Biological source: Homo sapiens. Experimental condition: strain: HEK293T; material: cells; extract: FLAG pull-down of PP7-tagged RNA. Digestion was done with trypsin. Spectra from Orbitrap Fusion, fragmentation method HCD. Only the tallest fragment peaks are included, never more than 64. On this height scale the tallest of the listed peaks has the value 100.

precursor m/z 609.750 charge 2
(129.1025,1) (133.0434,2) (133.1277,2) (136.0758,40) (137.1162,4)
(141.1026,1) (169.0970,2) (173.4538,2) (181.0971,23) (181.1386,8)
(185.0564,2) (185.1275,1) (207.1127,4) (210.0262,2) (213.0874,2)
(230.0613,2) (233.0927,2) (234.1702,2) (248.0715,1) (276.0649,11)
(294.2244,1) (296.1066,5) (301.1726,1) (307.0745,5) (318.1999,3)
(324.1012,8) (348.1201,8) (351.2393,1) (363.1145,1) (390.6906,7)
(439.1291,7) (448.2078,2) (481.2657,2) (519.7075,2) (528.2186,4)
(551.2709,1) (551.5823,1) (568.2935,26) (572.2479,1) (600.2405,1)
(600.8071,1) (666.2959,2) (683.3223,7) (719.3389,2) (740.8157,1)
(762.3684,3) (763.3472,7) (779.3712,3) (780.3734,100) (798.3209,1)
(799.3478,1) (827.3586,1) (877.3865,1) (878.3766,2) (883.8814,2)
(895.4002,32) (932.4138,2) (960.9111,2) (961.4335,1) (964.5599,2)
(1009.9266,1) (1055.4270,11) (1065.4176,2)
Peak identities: y1 +R[Label:13C(6)] (181.1386); y2 +H (318.1999); y3 +Y (481.2657); y4 +S (568.2935); y5 +D (683.3223); y6 +P (780.3734); y6++ (390.6906); y7 +D (895.4002); y7++ (448.2078); y8 +C[Carbamidomethyl] (1055.4270); y8++ (528.2186); b2 +YC[Carbamidomethyl] (324.1012); b3 +D (439.1291); y2-NH3 (301.1726); y4-NH3 (551.2709); y5-NH3 (666.2959); y6-H2O (762.3684); y6-NH3 (763.3472); y7-H2O (877.3865); y7-NH3 (878.3766); y8-NH3++ (519.7075); a2 (296.1066); int. DP (213.0874); int. C[Carbamidomethyl]D-CO (248.0715); int. C[Carbamidomethyl]D (276.0649); int. PDSYH (600.2405); C(cam) immonium (133.0434); Y immonium (136.0758)
What it could be:
1. YC[Carbamidomethyl]DPDSYHR[Label:13C(6)] - 0.99
Modifications: carbamidomethylation on C2 and a heavy SILAC label on R9
Share of listed intensity explained: 76%
Protein match: Splicing factor U2AF 65 kDa subunit (U2AF2, P26368)
Location: 463-471
Taxon: Homo sapiens
Measured neutral mass: 1217.485 Da
Order not fixed by the main ion series: none